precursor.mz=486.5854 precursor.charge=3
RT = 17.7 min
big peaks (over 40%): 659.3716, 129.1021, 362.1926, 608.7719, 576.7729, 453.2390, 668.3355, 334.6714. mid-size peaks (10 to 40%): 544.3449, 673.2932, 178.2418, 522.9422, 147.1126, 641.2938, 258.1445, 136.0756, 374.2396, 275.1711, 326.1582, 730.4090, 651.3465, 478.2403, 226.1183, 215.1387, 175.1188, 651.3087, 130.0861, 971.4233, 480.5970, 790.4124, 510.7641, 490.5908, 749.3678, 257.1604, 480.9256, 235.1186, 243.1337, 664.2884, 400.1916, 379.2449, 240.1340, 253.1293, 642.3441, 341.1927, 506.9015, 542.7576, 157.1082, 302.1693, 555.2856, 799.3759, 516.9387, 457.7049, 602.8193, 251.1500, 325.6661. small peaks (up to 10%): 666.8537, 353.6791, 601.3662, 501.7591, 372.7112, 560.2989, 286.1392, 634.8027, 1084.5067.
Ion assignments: 147.1126: y1 +K; 275.1711: y2 +Q; 374.2396: y3 +V; 544.3449: y5 +GL; 659.3716: y6 +N(+0.98); 790.4124: y7 +M; 379.2449: b3 +KLH; 668.3355: b6 +SSD; 334.6714: b6^2; 799.3759: b7 +M; 400.1916: b7^2; 457.7049: b8^2 +N(+0.98); 971.4233: b9 +G; 1084.5067: b10 +L; 542.7576: b10^2; 129.1021: y1-H2O; 130.0861: y1-NH3; 257.1604: y2-H2O; 258.1445: y2-NH3; 642.3441: y6-NH3; 651.3087: b6-NH3; 325.6661: b6-H2O^2; 326.1582: b6-NH3^2; 286.1392: int(N(+0.98)GL)
Rank 1: KLHSSDMN(+0.98)GLVQK [99%]
Calculated mass: 1456.7344 Da | Error: -0.0 ppm | Explained intensity: 45% | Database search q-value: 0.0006 | From protein: Laminin subunit alpha-4 (LAMA4, Q16363) | Residues: 607-619 | Order taken from the database: K1-H3, S4-D6

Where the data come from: organism=Homo sapiens. Conditions of this sample: material: post mortem brain cortex. The proteins underwent trypsin digestion. Spectra from Orbitrap Fusion Lumos, fragmentation method HCD.